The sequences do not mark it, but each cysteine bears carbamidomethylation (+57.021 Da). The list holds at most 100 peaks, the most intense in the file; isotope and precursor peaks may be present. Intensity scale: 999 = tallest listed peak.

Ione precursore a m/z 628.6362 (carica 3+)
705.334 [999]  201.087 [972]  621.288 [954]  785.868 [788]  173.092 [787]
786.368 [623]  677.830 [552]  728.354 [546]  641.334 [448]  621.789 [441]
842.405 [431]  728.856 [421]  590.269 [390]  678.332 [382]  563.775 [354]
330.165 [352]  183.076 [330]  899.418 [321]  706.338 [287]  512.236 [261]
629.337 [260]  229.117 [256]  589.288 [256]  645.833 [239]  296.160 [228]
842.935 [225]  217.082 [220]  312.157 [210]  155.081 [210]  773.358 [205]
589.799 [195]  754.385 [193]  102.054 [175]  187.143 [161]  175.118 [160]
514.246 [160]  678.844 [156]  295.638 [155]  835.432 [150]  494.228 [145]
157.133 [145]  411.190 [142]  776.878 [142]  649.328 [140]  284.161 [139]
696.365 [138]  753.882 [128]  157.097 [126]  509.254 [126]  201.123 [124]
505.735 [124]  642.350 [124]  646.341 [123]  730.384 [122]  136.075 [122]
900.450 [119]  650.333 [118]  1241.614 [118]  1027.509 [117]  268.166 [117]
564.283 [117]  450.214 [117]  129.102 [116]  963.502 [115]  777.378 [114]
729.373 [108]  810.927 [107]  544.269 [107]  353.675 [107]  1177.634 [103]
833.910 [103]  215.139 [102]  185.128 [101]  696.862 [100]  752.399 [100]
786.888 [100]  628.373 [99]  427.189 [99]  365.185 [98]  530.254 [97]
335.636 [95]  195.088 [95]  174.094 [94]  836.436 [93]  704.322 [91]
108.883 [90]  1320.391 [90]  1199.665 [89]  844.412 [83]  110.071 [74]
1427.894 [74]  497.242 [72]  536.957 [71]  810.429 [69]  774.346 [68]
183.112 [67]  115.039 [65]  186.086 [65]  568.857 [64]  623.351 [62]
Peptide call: EALDTIDVQGHPQTGM[+15.9949]R - 0.99
Precursor mass error: +1.3 ppm; Share of listed intensity explained: 66%; Bonds covered: 10 of 16; From protein: Transforming acidic coiled-coil-containing protein 2 (TACC2, O95359); Location: 365-381; Protein's organism: Homo sapiens; Order not shown by the fragments: E1-A2, G10-H11, P12-M16
Fragment ions: [(102.054, "a(1)"), (110.071, "imm H"), (157.133, "AL-CO internal"), (173.092, "a(2)"), (174.094, "a(2) M+1"), (175.118, "y(1)"), (183.076, "b(2)-H2O"), (185.128, "AL internal"), (186.086, "QG internal"), (187.143, "TI-CO internal"), (195.088, "GH internal"), (201.087, "b(2)"), (201.123, "LD-CO internal"), (215.139, "TI internal"), (217.082, "DT internal"), (229.117, "LD internal"), (295.638, "y(5)-H2O²⁺"), (296.160, "b(3)-H2O"), (312.157, "LDT-H2O internal"), (330.165, "LDT internal"), (411.190, "b(4)-H2O"), (450.214, "y(8)²⁺"), (512.236, "b(5)-H2O"), (514.246, "y(9)²⁺"), (563.775, "y(10)²⁺"), (589.288, "y(11)-CH4SO²⁺"), (590.269, "y(5)-H2O"), (621.288, "y(11)²⁺"), (621.789, "y(11)²⁺ M+1"), (641.334, "y(6)-CH4SO"), (645.833, "y(12)-CH4SO²⁺"), (646.341, "y(12)-CH4SO²⁺ M+1"), (677.830, "y(12)²⁺"), (678.332, "y(12)²⁺ M+1"), (705.334, "y(6)"), (706.338, "y(6) M+1"), (728.354, "y(13)²⁺"), (728.856, "y(13)²⁺ M+1"), (773.358, "b(15)-NH3²⁺"), (785.868, "y(14)²⁺"), (786.368, "y(14)²⁺ M+1"), (899.418, "y(8)")]

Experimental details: This one is from Homo sapiens. Enzymatic digestion was performed using trypsin. The fragmentation method was HCD.